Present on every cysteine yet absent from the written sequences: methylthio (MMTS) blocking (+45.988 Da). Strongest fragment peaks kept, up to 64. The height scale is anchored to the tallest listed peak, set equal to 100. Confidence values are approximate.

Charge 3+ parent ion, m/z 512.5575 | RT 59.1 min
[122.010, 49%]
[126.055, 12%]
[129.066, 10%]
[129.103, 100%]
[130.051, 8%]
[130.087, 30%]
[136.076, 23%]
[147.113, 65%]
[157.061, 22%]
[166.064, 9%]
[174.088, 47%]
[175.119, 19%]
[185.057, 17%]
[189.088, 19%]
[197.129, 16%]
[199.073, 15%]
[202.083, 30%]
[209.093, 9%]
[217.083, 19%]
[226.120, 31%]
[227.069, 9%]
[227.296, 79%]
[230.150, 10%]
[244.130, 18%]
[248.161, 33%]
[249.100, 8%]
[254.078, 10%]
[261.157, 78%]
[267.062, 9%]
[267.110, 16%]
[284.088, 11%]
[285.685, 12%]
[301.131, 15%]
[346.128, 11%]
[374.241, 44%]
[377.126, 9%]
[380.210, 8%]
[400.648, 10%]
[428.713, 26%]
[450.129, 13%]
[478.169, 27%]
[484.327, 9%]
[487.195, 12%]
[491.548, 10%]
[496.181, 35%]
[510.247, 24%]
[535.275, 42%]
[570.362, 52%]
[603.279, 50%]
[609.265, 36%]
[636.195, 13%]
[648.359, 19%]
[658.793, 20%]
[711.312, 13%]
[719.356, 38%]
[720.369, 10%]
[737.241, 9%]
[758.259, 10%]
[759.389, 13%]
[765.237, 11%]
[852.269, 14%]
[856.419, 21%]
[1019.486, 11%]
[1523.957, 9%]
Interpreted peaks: 129.10 y1-H2O, 130.09 y1-NH3, 136.08 imm. Y, 147.11 y1, 174.09 a2, 185.06 b2-NH3, 189.09 SE-CO internal, 197.13 PV internal, 199.07 SE-H2O internal, 202.08 b2, 217.08 SE internal, 244.13 y2-NH3, 261.16 y2, 285.69 y5++, 301.13 YH internal, 346.13 CPV internal, 374.24 y3, 400.65 b7-NH3++, 428.71 y7++, 450.13 YHC internal, 487.20 GEYH internal, 510.25 y8++, 570.36 y5, 603.28 y10++, 658.79 y11-H2O++, 711.31 y12++, 719.36 y6, 856.42 y7, 1019.49 y8
Possible sequences:
1. NSEGEYHCPVLNK (0.99)
Modified residues: only the fixed ones
Formula: C64H98N18O22S2
Monoisotopic mass: 1534.6544 Da
Precursor error: -2.5 ppm
Neutral mass: 1534.651 Da
Residues whose order the peaks leave open: G4-E5, P9-V10

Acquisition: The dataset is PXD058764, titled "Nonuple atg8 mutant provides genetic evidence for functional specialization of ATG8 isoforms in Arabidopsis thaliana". The sample originates from Arabidopsis thaliana. Sample conditions: strain: Col-0; material: seedlings, 7-day-old; extract: streptavidin pull-down of biotinylated proteins, on-bead trypsin digest. Peptides were generated by digestion with trypsin. Spectra were acquired by HCD fragmentation; the instrument was Orbitrap Exploris 480.